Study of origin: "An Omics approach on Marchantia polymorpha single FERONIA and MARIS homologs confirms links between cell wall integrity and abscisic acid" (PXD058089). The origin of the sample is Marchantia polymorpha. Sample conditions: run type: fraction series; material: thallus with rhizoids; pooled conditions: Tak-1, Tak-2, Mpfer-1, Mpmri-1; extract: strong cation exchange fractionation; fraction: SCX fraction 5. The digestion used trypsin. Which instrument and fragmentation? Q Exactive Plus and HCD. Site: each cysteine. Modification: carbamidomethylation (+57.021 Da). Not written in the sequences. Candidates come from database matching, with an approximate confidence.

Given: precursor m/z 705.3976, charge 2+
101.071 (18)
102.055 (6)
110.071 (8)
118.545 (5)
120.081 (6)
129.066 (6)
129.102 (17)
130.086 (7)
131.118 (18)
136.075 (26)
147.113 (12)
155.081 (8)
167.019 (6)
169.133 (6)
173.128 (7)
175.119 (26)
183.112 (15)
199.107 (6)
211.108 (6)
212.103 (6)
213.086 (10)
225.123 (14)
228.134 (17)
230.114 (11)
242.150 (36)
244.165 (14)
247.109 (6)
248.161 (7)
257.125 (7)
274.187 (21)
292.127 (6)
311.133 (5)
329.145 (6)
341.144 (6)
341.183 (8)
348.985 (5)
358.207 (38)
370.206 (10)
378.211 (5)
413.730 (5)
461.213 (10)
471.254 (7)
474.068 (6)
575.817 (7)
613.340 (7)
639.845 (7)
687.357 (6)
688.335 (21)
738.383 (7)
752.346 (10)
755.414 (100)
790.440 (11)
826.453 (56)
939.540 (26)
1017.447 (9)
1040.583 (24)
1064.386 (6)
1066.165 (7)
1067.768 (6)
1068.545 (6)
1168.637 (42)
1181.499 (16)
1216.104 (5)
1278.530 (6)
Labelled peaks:
m/z 101.071: immonium Q
m/z 175.119: y1
m/z 212.103: internal-QT-H2O
m/z 225.123: b2-NH3
m/z 230.114: internal-QT
m/z 242.150: b2
m/z 257.125: internal-QQ
m/z 370.206: b3
m/z 378.211: y6^2
m/z 413.730: y7^2
m/z 471.254: b4
m/z 575.817: y10-H2O^2
m/z 639.845: y11-H2O^2
m/z 738.383: y6-NH3
m/z 755.414: y6
m/z 826.453: y7
m/z 939.540: y8
m/z 1040.583: y9
m/z 1168.637: y10
Top candidate: IQQTLAPQLQNR
Certainty: 99%
Chemical formula: C60H104N20O19
Intensity explained: 48%
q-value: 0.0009
Measured neutral mass: 1408.781 Da
Stretches of unproven order: I1-Q2, P7-N11